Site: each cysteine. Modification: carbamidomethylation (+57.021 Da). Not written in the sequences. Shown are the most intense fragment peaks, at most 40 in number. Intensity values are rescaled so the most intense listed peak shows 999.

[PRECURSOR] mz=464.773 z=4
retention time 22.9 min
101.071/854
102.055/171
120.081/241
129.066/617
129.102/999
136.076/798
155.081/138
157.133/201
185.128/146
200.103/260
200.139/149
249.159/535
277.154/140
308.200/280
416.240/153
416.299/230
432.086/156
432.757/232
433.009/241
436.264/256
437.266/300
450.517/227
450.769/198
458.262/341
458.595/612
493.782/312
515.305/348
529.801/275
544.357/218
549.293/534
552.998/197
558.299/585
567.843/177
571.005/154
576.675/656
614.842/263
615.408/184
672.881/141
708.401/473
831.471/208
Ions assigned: y1-H2O at 129.102; a2 at 101.071; y16³⁺ at 576.675; b2 at 129.066; y13²⁺ at 708.401; y14³⁺ at 515.305; y5²⁺ at 308.200; y9²⁺ at 529.801; b3 at 200.103; y16⁴⁺ M+1 at 433.009; y16⁴⁺ at 432.757; y3 at 416.299; y17⁴⁺ at 450.517; y4 at 544.357; y7 at 831.471; y17⁴⁺ M+1 at 450.769; y15³⁺ at 552.998; immonium E at 102.055; y7²⁺ at 416.240; y3-NH3²⁺ at 200.139; y12²⁺ at 672.881
Peptide matches:
1. GAALKATGKNLSEAQLRK | 99%
Calculated monoisotopic mass: 1855.0639 Da
Species: Homo sapiens
Neutral mass: 1855.063 Da

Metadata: Sample from Homo sapiens. Fragmentation by HCD.